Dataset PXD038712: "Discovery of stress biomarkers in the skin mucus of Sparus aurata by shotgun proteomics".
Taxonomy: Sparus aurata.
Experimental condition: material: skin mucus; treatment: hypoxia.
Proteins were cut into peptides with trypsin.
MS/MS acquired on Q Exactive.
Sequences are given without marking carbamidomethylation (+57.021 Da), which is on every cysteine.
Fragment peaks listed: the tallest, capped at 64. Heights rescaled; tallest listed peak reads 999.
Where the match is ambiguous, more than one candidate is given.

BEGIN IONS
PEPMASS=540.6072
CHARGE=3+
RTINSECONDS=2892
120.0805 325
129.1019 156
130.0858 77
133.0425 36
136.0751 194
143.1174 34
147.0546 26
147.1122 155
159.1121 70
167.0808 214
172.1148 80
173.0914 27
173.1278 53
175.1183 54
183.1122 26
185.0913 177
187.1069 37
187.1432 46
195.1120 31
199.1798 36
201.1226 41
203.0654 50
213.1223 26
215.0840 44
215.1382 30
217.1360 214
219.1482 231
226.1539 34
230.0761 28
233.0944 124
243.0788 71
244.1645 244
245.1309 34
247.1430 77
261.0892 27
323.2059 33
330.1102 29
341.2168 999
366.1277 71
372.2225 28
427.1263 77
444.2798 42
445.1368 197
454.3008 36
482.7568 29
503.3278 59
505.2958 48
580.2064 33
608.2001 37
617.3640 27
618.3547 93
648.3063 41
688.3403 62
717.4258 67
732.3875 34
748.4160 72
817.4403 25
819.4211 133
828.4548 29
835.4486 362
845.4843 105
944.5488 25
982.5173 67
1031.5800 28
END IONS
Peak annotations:
y1-H2O: 129.1019
y1-NH3: 130.0858
y1: 147.1122
a2: 217.1360
b2: 245.1309
y4: 503.3278
y5: 618.3547
y12²⁺: 688.3403
y6: 717.4258
y7-NH3: 828.4548
y7: 845.4843
y8: 944.5488
y9: 1031.5800
Hits:
1. MLDNDSVQVDSIRK, 0.99
Formula: C66H114N20O25S
Calculated mass: 1618.7985 Da
Matched intensity: 18%
Cleavages seen: 8 of 13
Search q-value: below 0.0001
Neutral mass: 1618.800 Da
Order not fixed by the main ion series: M1-L2, D3-D5, S11-R13
Likely interfering peptide: EMSDYIPPK [z=2] - y2 244.1645, b2 261.0892, y3 341.2168, y4 454.3008, y5 617.3640, y6 732.3875, y7 819.4211